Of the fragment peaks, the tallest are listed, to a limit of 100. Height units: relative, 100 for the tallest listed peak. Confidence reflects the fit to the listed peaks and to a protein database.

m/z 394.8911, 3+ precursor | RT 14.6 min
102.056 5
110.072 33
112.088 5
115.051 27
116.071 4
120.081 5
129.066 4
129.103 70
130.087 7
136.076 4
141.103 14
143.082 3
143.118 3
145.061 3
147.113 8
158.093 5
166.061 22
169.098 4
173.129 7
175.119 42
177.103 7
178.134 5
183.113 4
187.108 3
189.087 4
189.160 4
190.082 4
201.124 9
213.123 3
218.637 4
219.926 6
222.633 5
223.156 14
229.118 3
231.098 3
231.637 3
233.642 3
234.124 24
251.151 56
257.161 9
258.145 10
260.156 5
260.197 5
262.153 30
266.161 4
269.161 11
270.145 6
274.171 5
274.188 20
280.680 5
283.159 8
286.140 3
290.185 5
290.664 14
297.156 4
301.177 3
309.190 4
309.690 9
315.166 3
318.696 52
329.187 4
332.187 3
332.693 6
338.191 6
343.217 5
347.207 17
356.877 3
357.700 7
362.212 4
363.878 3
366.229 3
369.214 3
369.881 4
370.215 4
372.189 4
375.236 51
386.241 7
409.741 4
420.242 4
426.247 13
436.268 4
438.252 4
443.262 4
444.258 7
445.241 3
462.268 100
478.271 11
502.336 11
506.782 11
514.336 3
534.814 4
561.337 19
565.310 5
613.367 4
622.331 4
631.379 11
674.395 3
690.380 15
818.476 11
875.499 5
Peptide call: LHK(+114.04)EVSTVR, probability 99%
Modified residues: a diglycine remnant of ubiquitin on K3
Calculated monoisotopic mass: 1181.6517 Da
Precursor mass error: -0.2 ppm
Cleavages seen: 7 of 8
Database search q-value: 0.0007
Protein: Sperm-associated antigen 4 protein (SPAG4, Q9NPE6)
Location: 226-234
Species: Homo sapiens
Residues the ladder does not order: L1-H2
Fragment annotation: {"y1 +R": 175.119, "y2 +V": 274.188, "y3 +T": 375.236, "y4 +S": 462.268, "y4(2+)": 231.637, "y5 +V": 561.337, "y6 +E": 690.380, "b2 +LH": 251.151, "b4 +K(+114.04)E": 622.331, "y1-NH3": 158.093, "y2-NH3": 257.161, "y4-H2O": 444.258, "y4-NH3": 445.241, "y4-H2O(2+)": 222.633, "a2": 223.156, "imm(E)": 102.056, "imm(H)": 110.072, "imm(R-NH3)": 112.088}

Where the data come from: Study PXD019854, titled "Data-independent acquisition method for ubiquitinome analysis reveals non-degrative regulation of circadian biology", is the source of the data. The analysed material came from Homo sapiens. Conditions of this sample: strain: U2OS; material: cells; treatment: MG132 (proteasome inhibitor); dose: 10 µM; time: 4 h; medium: DMEM with 10% fetal bovine serum; extract: diGly (K-ε-GG) antibody enrichment; fraction: pool P2. Digest: trypsin. Spectra from Q Exactive, fragmentation method HCD.